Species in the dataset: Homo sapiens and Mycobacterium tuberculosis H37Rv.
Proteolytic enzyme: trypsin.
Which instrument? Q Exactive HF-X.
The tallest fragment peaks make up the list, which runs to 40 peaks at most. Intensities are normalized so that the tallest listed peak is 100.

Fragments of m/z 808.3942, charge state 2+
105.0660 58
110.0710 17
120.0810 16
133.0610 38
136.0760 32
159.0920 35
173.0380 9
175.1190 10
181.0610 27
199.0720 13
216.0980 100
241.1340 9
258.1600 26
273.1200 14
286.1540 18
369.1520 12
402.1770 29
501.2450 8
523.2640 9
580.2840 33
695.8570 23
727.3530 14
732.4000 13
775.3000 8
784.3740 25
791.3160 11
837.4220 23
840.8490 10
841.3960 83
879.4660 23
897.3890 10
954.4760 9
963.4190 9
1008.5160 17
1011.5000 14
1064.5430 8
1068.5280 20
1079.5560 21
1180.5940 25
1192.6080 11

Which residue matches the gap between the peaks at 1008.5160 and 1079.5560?
A residue mass of 71.0371, that of alanine (A), matches the observed gap of 71.0400.

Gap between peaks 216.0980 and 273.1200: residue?
The observed gap, 57.0220, agrees with the residue mass of glycine (G), 57.0215.

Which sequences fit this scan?
TNGYTAEFSNVSGLR 90%

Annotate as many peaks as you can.
216.0980: b2
136.0760: immonium Y
1180.5940: y11
879.4660: y8
1079.5560: y10
1008.5160: y9
120.0810: immonium F
273.1200: b3
199.0720: b2-NH3
732.4000: y7
175.1190: y1

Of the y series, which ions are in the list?
y1, y7, y8, y9, y10 and y11.